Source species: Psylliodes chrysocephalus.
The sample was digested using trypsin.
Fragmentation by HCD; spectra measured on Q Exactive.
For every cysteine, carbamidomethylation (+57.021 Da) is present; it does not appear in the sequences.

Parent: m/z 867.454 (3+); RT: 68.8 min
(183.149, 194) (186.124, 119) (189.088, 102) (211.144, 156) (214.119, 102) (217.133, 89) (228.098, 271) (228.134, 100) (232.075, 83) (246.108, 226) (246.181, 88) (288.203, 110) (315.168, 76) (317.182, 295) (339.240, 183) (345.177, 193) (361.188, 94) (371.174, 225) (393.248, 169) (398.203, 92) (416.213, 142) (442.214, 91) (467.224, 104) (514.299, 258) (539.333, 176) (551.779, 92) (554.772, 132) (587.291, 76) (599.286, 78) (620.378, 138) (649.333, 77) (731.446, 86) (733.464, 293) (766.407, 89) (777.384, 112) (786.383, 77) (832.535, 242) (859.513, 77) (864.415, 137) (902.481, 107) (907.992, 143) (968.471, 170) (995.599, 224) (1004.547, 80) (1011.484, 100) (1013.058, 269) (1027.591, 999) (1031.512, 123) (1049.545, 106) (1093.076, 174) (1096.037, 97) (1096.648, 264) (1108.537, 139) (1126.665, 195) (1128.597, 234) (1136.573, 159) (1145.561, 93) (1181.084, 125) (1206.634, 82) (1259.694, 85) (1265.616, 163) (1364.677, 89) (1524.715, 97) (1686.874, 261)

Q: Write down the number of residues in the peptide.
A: It contains 23 residues.

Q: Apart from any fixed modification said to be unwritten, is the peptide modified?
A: No modification to report.

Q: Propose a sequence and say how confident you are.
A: TSGVACPIKPNESYTYVLNIFVK
Confidence: high

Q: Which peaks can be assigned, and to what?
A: 317.182: a4 | 733.464: y6 | 228.098: b3-H2O | 1013.058: y17²⁺ | 1096.648: y9 | 1686.874: y14 | 832.535: y7 | 1128.597: y19²⁺ | 246.108: b3 | 371.174: int. CPI | 995.599: y8 | 183.149: int. PI-CO | 345.177: b4 | 339.240: int. PIK | 1093.076: y18²⁺ | 393.248: y3 | 211.144: int. PI | 907.992: y15²⁺ | 416.213: b5 | 1108.537: b11-NH3 | 620.378: y5 | 554.772: b11-NH3²⁺ | 189.088: b2 | 228.134: int. LN | 1096.037: b20-NH3²⁺ | 398.203: b5-H2O | 442.214: int. ACPI | 246.181: y2 | 1259.694: y10 | 232.075: int. AC | 1206.634: y21²⁺ | 1004.547: y17-NH3²⁺ | 786.383: b8 | 315.168: int. SGVA

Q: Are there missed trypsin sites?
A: Zero missed sites.

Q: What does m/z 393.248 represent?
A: The ion y3 gives the peak at m/z 393.248; it corresponds to the last 3 residues (FVK), charge 1+.

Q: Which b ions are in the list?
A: b2, b3, b4, b5 and b8.